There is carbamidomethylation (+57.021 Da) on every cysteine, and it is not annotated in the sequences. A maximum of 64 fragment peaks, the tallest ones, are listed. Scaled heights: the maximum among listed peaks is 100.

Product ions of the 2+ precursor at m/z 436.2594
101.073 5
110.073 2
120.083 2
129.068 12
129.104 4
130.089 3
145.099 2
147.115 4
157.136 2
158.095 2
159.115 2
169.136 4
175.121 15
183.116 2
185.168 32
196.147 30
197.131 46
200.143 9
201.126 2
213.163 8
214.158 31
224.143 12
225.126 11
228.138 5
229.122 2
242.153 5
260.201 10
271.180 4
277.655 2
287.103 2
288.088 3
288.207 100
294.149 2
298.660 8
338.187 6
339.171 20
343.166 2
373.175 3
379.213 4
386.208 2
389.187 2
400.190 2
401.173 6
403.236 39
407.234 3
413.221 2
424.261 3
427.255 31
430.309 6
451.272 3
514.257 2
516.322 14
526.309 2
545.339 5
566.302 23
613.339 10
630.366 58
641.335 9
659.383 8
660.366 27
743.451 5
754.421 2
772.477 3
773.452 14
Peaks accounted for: a1 at 101.073, y1-NH3 at 158.095, y1 at 175.121, internal-IN-CO at 200.143, internal-ID-CO at 201.126, a2 at 214.158, b2-H2O at 224.143, b2-NH3 at 225.126, internal-IN at 228.138, internal-ID at 229.122, b2 at 242.153, y2-NH3 at 271.180, y2 at 288.207, b3-H2O at 338.187, b3-NH3 at 339.171, internal-NID at 343.166, y3-NH3 at 386.208, y3 at 403.236, precursor-H2O^2+ at 427.255, b4-H2O at 451.272, y4 at 516.322, b5-H2O at 566.302, y5-NH3 at 613.339, y5 at 630.366, y6 at 743.451
Candidates, best first:
1. QINIDLR, probability 0.99
Modifications: none
Molecular formula: C37H66N12O12
Mass error: +13.7 ppm
Neutral mass: 870.504 Da
Order taken from the database: none

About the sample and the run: Proteins were digested with trypsin. The instrument in this experiment was Q Exactive HF-X; ions were fragmented by HCD.